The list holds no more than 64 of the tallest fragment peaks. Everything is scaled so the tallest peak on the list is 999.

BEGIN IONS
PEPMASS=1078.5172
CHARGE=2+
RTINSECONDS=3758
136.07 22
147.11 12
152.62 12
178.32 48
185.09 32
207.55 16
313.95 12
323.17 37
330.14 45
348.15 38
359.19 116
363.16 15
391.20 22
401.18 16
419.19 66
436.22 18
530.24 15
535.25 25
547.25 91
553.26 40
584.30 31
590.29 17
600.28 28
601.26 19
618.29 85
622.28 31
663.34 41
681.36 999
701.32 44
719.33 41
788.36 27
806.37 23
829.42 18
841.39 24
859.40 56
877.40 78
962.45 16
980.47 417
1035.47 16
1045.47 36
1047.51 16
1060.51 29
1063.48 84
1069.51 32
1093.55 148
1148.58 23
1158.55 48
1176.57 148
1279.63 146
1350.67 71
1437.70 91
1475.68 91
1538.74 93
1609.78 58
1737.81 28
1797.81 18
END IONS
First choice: PSYAQATSAWLPSDPPQPDK (0.99)
Modified residues: none | Formula: C97H142N24O32 | Precursor mass error: -1.1 ppm | Explained intensity: 91% | Cleavages seen: 14 of 19 | Neutral mass: 2155.020 Da | Cleavage: one end was not made by the enzyme | Residues the ladder does not order: P1-S2, P12-D14, P16-Q17, P18-D19
Fragment assignments: {"136.07": "immonium Y", "147.11": "y1", "185.09": "b2", "323.17": "PPQ internal", "330.14": "b3-H2O", "348.15": "b3", "359.19": "y3", "363.16": "YAQ internal", "391.20": "a4", "401.18": "b4-H2O", "419.19": "b4", "547.25": "b5", "584.30": "y5", "590.29": "a6", "600.28": "b6-H2O", "601.26": "b6-NH3", "618.29": "b6", "622.28": "PSDPPQ internal", "663.34": "y6-H2O", "681.36": "y6", "701.32": "b7-H2O", "719.33": "b7", "788.36": "b8-H2O", "806.37": "b8", "859.40": "b9-H2O", "877.40": "b9", "962.45": "y9-H2O", "980.47": "y9", "1045.47": "b10-H2O", "1063.48": "b10", "1069.51": "parent-H2O^2", "1093.55": "y10", "1148.58": "a11", "1158.55": "b11-H2O", "1176.57": "b11", "1279.63": "y11", "1350.67": "y12", "1437.70": "y13", "1475.68": "b14", "1538.74": "y14", "1609.78": "y15"}

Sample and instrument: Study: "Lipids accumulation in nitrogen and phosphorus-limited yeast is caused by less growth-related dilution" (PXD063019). The study covers Yarrowia lipolytica and Rhodotorula toruloides. Recorded for this sample: strain: IFO0880; material: cells; method: label-free data-dependent acquisition, Orbitrap Fusion Lumos. Peptides were generated by digestion with trypsin. The peptide ions were fragmented by HCD.